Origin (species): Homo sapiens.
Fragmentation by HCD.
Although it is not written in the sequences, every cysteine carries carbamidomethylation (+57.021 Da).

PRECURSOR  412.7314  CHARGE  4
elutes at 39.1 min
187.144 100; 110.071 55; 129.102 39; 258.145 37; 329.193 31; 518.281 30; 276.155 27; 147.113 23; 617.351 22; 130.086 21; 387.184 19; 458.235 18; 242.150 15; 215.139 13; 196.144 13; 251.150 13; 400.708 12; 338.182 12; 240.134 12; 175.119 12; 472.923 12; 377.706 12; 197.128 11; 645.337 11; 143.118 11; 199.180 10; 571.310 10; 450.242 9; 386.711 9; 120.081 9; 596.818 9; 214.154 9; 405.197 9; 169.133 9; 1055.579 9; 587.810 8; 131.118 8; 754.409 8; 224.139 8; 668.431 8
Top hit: TLQLHSLTHVIEEK - 99%
PTMs: none; Theoretical neutral mass: 1646.8992 Da; Precursor error: -1.6 ppm; Protein match: Septin-12 (SEPTIN12, Q8IYM1); Location: 89-102; Species: Homo sapiens; Observed mass: 1646.896 Da; Stretches of unproven order: T1-L2, Q3-L4, S6-T8
Fragment assignments: 147.113 = y1+, 276.155 = y2+, 405.197 = y3+, 518.281 = y4+, 617.351 = y5+, 754.409 = y6+, 377.706 = y6++, 1055.579 = y9+, 596.818 = y10++, 215.139 = b2+, 129.102 = y1-H2O+, 130.086 = y1-NH3+, 258.145 = y2-H2O+, 387.184 = y3-H2O+, 587.810 = y10-H2O++, 197.128 = b2-H2O+, 187.144 = a2+, 214.154 = internal-LQ-CO, 242.150 = internal-LQ, 251.150 = internal-LH, 338.182 = internal-LHS, 110.071 = H immonium